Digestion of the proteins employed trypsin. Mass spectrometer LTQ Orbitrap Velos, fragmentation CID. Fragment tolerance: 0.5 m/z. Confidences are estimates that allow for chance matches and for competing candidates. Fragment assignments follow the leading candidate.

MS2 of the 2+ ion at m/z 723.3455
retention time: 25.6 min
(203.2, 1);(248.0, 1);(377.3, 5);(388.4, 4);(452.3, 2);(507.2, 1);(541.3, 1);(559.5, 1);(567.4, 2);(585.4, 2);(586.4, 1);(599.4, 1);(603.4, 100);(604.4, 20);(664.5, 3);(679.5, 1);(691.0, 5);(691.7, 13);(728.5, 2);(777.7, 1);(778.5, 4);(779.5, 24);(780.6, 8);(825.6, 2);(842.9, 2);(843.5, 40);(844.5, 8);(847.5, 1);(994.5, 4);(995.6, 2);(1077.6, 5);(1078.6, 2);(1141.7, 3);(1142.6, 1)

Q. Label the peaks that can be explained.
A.
377.3 → y3
452.3 → b1
585.4 → y5-H2O
599.4 → b2
603.4 → y5
604.4 → y5 13C
728.5 → b3
843.5 → b4
844.5 → b4 13C
994.5 → y8
995.6 → y8 13C

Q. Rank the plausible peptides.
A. (+304.21)-M(+15.99)FEDPETTR
Estimated probability: 99%
Not ruled out: nothing close

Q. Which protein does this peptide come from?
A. Eukaryotic translation initiation factor 3 subunit E (Eif3e, Q641X8, Rattus norvegicus), residues 94 to 102 (shared; other genes: 1).

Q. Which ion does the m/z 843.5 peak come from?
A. At m/z 843.5: b4, corresponding to the first 4 residues (MFED), charge 1+.

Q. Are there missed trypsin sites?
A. Missed cleavages: none.

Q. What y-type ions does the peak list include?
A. y3, y5 and y8.